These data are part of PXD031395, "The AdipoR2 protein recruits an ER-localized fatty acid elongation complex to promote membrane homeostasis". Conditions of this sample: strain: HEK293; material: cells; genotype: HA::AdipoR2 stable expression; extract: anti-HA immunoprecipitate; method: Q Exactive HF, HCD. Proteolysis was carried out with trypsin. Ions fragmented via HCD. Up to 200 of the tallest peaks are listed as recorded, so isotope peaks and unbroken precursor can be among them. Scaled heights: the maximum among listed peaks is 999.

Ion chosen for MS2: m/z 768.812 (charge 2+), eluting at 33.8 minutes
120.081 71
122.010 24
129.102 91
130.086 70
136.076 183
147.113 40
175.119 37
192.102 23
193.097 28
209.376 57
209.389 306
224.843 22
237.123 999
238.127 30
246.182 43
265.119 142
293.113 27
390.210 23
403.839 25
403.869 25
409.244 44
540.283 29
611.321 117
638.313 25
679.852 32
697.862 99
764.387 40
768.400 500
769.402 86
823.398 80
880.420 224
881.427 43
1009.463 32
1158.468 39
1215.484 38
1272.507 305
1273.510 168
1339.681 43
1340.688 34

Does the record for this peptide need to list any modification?
Yes. What should be reported: methylthio (MMTS) blocking on C5.

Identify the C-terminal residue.
Lysine, written K.

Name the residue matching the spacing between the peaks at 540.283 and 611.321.
Gap of 71.038 observed, consistent with residue mass 71.037 for alanine (A).

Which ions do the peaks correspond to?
[(147.113, "y1 +K"), (246.182, "y2 +V"), (409.244, "y3 +Y"), (540.283, "y4 +M"), (611.321, "y5 +A"), (823.398, "y7 +PD"), (880.420, "y8 +G"), (1009.463, "y9 +E"), (1158.468, "y10 +C(mmts)"), (1215.484, "y11 +G"), (1272.507, "y12 +G"), (265.119, "b2 +TY"), (129.102, "y1-H2O"), (130.086, "y1-NH3"), (237.123, "a2"), (136.076, "Y immonium"), (238.127, "a2 isotope"), (881.427, "y8 isotope"), (1273.510, "y12 isotope")]

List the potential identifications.
TYGGC(mmts)EGPDAMYVK
Reliability: 99%

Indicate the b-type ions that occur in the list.
b2.

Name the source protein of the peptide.
Elongin-C (ELOC, Q15369, Homo sapiens), residues 7 to 20.

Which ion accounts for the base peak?
The ion at m/z 237.123 is a2, corresponding to the first 2 residues (TY), charge 1+, minus CO.

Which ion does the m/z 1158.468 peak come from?
m/z 1158.468: y10, the last 10 residues (CEGPDAMYVK), charge 1+.